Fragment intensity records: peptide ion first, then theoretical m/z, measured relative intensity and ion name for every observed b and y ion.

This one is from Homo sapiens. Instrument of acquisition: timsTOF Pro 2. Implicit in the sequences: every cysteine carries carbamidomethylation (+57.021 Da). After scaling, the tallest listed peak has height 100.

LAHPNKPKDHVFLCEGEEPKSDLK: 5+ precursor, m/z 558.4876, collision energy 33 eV
mz:260.197 ab:41 y2; mz:322.187 ab:22 b3; mz:344.205 ab:66 y6++; mz:375.224 ab:12 y3; mz:462.256 ab:41 y4; mz:533.283 ab:5 b5; mz:566.280 ab:29 y10++; mz:569.809 ab:70 b10++; mz:590.351 ab:30 y5; mz:619.344 ab:35 b11++;
mz:646.295 ab:42 y11++; mz:661.378 ab:61 b6; mz:687.404 ab:28 y6; mz:692.878 ab:62 b12++; mz:758.431 ab:100 b7; mz:776.372 ab:20 y13++; mz:816.446 ab:17 y7; mz:829.435 ab:31 b14++; mz:922.467 ab:34 b16++; mz:945.489 ab:31 y8;
mz:1002.510 ab:28 y9; mz:1131.553 ab:58 y10; mz:1291.583 ab:18 y11; mz:1497.833 ab:6 b13

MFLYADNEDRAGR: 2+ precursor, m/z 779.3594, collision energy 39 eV
mz:279.116 ab:82 b2; mz:303.178 ab:20 y3; mz:392.200 ab:26 b3; mz:459.279 ab:100 y4; mz:574.306 ab:39 y5; mz:703.348 ab:31 y6; mz:741.328 ab:50 b6; mz:817.391 ab:54 y7; mz:932.418 ab:29 y8; mz:984.413 ab:16 b8;
mz:1003.455 ab:30 y9; mz:1099.440 ab:4 b9; mz:1279.603 ab:22 y11; mz:1326.578 ab:22 b11; mz:1383.600 ab:12 b12

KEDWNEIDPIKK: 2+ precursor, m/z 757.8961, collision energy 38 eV
mz:258.145 ab:84 b2; mz:275.208 ab:64 y2; mz:373.172 ab:50 b3; mz:485.345 ab:64 y4; mz:600.372 ab:76 y5; mz:713.456 ab:89 y6; mz:802.337 ab:65 b6; mz:915.421 ab:55 b7; mz:956.541 ab:44 y8; mz:1030.448 ab:100 b8;
mz:1142.620 ab:36 y9; mz:1240.584 ab:62 b10; mz:1368.679 ab:9 b11

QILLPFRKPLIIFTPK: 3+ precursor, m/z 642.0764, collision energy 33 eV
mz:244.166 ab:80 y2; mz:355.234 ab:83 b3; mz:606.895 ab:56 y10++; mz:718.450 ab:81 y6; mz:728.956 ab:84 y12++; mz:785.498 ab:57 y13++; mz:842.040 ab:62 y14++; mz:898.582 ab:100 y15++; mz:928.587 ab:34 y8; mz:996.635 ab:82 b8

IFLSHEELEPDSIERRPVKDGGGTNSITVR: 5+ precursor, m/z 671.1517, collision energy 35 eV
mz:261.160 ab:46 b2; mz:375.235 ab:100 y3; mz:488.319 ab:67 y4; mz:575.351 ab:73 y5; mz:689.394 ab:88 y6; mz:727.377 ab:36 b6; mz:856.420 ab:66 b7; mz:961.506 ab:73 y10; mz:969.504 ab:21 b8; mz:1098.547 ab:26 b9;
mz:1639.785 ab:42 b14

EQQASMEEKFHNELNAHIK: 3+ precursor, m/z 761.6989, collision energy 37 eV
mz:258.108 ab:83 b2; mz:260.197 ab:51 y2; mz:386.167 ab:65 b3; mz:397.256 ab:46 y3; mz:457.204 ab:46 b4; mz:538.286 ab:89 y9++; mz:611.820 ab:51 y10++; mz:673.296 ab:45 b11++; mz:675.867 ab:61 y11++; mz:695.420 ab:40 y6;
mz:740.389 ab:60 y12++; mz:804.910 ab:80 y13++; mz:824.462 ab:42 y7; mz:851.380 ab:75 b14++; mz:870.430 ab:7 y14++; mz:913.946 ab:63 y15++; mz:933.362 ab:60 b8; mz:938.505 ab:49 y8; mz:949.465 ab:100 y16++; mz:1013.494 ab:45 y17++;
mz:1075.564 ab:48 y9; mz:1208.525 ab:34 b10; mz:1222.633 ab:47 y10

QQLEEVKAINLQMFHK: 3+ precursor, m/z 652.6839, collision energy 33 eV
mz:284.172 ab:59 y2; mz:431.240 ab:33 y3; mz:562.281 ab:73 y4; mz:615.345 ab:100 y10++; mz:664.879 ab:60 y11++; mz:690.339 ab:52 y5; mz:727.362 ab:71 b6; mz:729.400 ab:72 y12++; mz:793.922 ab:31 y13++; mz:803.423 ab:84 y6;
mz:850.464 ab:68 y14++; mz:914.493 ab:52 y15++; mz:917.466 ab:58 y7; mz:1030.550 ab:32 y8; mz:1039.578 ab:31 b9; mz:1101.587 ab:21 y9

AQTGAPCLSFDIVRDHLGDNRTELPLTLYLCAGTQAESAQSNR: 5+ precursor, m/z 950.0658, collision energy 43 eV
mz:200.103 ab:52 b2; mz:301.151 ab:50 b3; mz:376.194 ab:72 y3; mz:429.209 ab:83 b5; mz:431.704 ab:91 y8++; mz:504.252 ab:94 y4; mz:526.262 ab:100 b6; mz:575.290 ab:75 y5; mz:610.287 ab:89 y12++; mz:662.322 ab:53 y6;
mz:690.302 ab:50 y13++; mz:746.844 ab:43 y14++; mz:791.364 ab:98 y7; mz:799.377 ab:49 b8; mz:816.396 ab:49 b15++; mz:862.401 ab:69 y8; mz:990.460 ab:48 y9; mz:1091.508 ab:47 y10; mz:1148.504 ab:57 b11; mz:1148.529 ab:68 y11;
mz:1212.097 ab:100 y22++; mz:1219.566 ab:38 y12; mz:1404.683 ab:43 y25++; mz:1489.743 ab:33 b27++; mz:1546.285 ab:51 b28++

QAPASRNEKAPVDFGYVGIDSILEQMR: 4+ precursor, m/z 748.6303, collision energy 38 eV
mz:434.218 ab:42 y3; mz:438.734 ab:56 y7++; mz:455.225 ab:55 b5; mz:563.261 ab:100 y4; mz:611.326 ab:39 b6; mz:676.345 ab:70 y5; mz:682.849 ab:67 b13++; mz:784.894 ab:57 b15++; mz:789.429 ab:32 y6; mz:854.411 ab:44 b8;
mz:866.426 ab:43 b16++; mz:871.925 ab:5 y15++; mz:876.461 ab:55 y7; mz:915.960 ab:74 b17++; mz:944.471 ab:5 b18++; mz:991.488 ab:75 y8; mz:1053.544 ab:19 b10; mz:1058.526 ab:63 b20++; mz:1102.043 ab:18 b21++; mz:1104.572 ab:46 y9;
mz:1158.585 ab:41 b22++; mz:1161.593 ab:37 y10; mz:1249.665 ab:39 b12; mz:1260.662 ab:39 y11

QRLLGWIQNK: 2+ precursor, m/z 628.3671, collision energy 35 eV
mz:261.156 ab:100 y2; mz:285.167 ab:46 b2; mz:398.251 ab:36 b3; mz:502.298 ab:19 y4; mz:511.335 ab:23 b4; mz:568.357 ab:44 b5; mz:745.399 ab:27 y6; mz:754.436 ab:56 b6; mz:858.483 ab:23 y7; mz:867.520 ab:43 b7;
mz:971.567 ab:27 y8; mz:995.578 ab:30 b8; mz:1109.621 ab:29 b9